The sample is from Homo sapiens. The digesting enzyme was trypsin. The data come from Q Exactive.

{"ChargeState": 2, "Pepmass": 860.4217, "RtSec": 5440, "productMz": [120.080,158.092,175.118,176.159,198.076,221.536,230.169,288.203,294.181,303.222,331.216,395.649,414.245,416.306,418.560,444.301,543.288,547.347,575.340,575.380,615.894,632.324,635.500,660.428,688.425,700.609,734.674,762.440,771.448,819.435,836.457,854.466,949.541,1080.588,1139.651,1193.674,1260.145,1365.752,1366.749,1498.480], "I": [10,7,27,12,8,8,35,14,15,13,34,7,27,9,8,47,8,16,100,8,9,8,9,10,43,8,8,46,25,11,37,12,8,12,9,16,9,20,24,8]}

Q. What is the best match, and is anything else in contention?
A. [TMT6plex]-TLMLPLT[Phospho]EGS[Phospho]LR
Confidence: 99%

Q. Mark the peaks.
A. b(3) (575.340), b(2) (444.301), b(4) (688.425), intact tag (230.169), b(1) (331.216), y(1) (175.118), y(4)-H3PO4 (414.245), a(3) (547.347), y(2) (288.203), a(1) (303.222), a(4) (660.428), a(2) (416.306), y(5)-H3PO4 (543.288), y(1)-NH3 (158.092)